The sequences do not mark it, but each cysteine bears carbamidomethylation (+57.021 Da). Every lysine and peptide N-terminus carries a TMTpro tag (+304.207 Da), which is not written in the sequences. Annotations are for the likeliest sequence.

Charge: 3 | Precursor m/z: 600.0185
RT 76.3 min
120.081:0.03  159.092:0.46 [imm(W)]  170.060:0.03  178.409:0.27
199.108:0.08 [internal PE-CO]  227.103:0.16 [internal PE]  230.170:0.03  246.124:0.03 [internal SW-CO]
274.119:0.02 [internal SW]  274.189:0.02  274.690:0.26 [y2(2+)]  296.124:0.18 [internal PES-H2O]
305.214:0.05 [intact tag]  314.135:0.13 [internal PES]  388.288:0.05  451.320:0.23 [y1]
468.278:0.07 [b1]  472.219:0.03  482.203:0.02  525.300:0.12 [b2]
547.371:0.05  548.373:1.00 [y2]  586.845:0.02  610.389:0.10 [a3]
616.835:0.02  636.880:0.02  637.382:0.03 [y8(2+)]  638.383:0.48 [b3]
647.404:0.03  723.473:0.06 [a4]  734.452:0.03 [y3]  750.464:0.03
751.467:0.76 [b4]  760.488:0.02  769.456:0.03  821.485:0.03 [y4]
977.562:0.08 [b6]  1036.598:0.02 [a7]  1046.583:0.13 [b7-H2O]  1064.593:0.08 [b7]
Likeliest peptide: YGLLPESWPK (confident)
Monoisotopic mass: 1797.0322 Da; Precursor mass error: +0.8 ppm; Backbone bonds with an ion: 8 of 9; Source protein: Zinc finger and BTB domain-containing protein 10 (ZBTB10, Q96DT7); Position in protein: 697-706; Taxon: Homo sapiens; Order not shown by the fragments: P5-E6

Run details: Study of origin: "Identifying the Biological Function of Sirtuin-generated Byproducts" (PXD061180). The specimen is from Homo sapiens. Sample details: strain: HCT116; material: cell lysate; extract: soluble fraction after 48-58 °C heat gradient; multiplexed treatments: water control, O-acetyl-ADP-ribose, ADP-ribose, nicotinamide, NAD, AMP (1 mM each). Proteins were subjected to digestion with trypsin. Instrument: Orbitrap Fusion Lumos (fragmentation by HCD).